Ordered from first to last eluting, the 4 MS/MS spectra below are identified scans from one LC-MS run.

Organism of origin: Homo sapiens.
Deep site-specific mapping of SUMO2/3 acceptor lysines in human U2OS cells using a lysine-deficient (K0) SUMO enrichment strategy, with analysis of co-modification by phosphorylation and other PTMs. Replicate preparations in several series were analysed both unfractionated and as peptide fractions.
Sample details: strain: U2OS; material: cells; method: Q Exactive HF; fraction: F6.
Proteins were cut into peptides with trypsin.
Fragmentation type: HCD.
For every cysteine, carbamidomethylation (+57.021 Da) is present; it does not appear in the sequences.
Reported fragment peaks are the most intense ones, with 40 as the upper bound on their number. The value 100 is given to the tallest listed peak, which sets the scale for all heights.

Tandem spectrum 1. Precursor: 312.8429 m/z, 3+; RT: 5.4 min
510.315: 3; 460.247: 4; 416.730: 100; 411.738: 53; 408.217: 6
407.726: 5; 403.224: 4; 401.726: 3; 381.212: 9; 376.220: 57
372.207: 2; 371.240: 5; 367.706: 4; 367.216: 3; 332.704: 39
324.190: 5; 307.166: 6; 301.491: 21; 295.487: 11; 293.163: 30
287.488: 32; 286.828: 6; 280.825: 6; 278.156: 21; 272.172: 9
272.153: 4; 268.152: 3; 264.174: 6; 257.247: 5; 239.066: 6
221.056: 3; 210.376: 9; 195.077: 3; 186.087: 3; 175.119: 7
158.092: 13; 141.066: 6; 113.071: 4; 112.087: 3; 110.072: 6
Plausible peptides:
- NASHRVPR | 99%
Precursor mass error: +2.1 ppm
What each peak is: 175.119 (y1 +R), 272.172 (y2 +P), 371.240 (y3 +V), 264.174 (y4²⁺ +R), 332.704 (y5²⁺ +H), 376.220 (y6²⁺ +S), 411.738 (y7²⁺ +A), 186.087 (b2 +NA), 510.315 (y4-NH3), 324.190 (y5-NH3²⁺), 367.216 (y6-H2O²⁺), 367.706 (y6-NH3²⁺), 403.224 (y7-NH3²⁺), 158.092 (a2), 307.166 (parent-NH3³⁺), 110.072 (imm(H)), 112.087 (imm(R-NH3))

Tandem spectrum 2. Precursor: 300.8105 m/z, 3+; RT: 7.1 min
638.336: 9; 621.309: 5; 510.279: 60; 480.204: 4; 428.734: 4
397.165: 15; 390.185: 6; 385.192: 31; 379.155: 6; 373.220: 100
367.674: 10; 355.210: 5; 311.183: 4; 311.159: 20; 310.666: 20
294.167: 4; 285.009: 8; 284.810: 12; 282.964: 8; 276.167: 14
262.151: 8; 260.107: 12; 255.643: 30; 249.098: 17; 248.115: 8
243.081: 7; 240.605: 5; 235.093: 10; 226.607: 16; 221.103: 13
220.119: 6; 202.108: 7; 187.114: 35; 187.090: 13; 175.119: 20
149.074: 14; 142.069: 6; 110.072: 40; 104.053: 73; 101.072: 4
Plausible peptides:
- MMQHPTR | 99%
Precursor mass error: -1.0 ppm
What each peak is: 175.119 (y1 +R), 276.167 (y2 +T), 373.220 (y3 +P), 187.114 (y3²⁺), 510.279 (y4 +H), 255.643 (y4²⁺), 638.336 (y5 +Q), 385.192 (y6²⁺ +M), 355.210 (y3-H2O), 621.309 (y5-NH3), 310.666 (y5-H2O²⁺), 311.159 (y5-NH3²⁺), 235.093 (a2), 260.107 (internal MQ), 397.165 (internal MQH), 101.072 (imm(Q)), 104.053 (imm(M)), 110.072 (imm(H))

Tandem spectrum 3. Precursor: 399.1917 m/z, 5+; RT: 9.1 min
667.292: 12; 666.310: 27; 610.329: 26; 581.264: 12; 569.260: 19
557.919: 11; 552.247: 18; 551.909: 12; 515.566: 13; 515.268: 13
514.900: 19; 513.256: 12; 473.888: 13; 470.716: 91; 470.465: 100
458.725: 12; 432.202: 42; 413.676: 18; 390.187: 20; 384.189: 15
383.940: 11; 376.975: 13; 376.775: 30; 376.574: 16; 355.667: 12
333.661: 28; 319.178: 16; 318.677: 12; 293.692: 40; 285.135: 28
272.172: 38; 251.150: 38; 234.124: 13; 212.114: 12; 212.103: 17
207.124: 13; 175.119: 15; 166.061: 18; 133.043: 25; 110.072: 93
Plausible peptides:
- LHAQYRPYHCPHCPR | 99%
Precursor mass error: +3.3 ppm
What each peak is: 175.119 (y1 +R), 272.172 (y2 +P), 432.202 (y3 +C), 569.260 (y4 +H), 285.135 (y4²⁺), 666.310 (y5 +P), 333.661 (y5²⁺), 413.676 (y6²⁺ +C), 514.900 (y11³⁺), 581.264 (y13³⁺ +AQ), 376.574 (y14⁵⁺ +H), 251.150 (b2 +LH), 515.268 (b8²⁺), 110.072 (imm(H)), 133.043 (imm(C(cam))), 376.775 (y14⁵⁺ iso1), 376.975 (y14⁵⁺ iso2)

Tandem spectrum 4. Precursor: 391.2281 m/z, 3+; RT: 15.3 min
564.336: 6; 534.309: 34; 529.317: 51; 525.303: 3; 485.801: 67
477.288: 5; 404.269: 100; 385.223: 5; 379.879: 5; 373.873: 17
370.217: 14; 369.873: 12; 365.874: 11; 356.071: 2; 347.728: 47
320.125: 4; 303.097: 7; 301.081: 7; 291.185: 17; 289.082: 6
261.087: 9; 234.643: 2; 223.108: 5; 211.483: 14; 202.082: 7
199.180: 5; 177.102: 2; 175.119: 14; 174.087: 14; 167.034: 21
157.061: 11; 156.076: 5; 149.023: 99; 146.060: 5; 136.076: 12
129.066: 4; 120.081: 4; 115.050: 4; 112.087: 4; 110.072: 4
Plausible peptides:
- NSYLILHRR | 99%
Precursor mass error: +0.3 ppm
What each peak is: 175.119 (y1 +R), 234.643 (y3²⁺ +HR), 291.185 (y4²⁺ +L), 347.728 (y5²⁺ +I), 404.269 (y6²⁺ +L), 485.801 (y7²⁺ +Y), 529.317 (y8²⁺ +S), 202.082 (b2 +NS), 564.336 (y4-NH3), 477.288 (y7-NH3²⁺), 174.087 (a2), 385.223 (parent-H2O³⁺), 110.072 (imm(H)), 112.087 (imm(R-NH3)), 136.076 (imm(Y))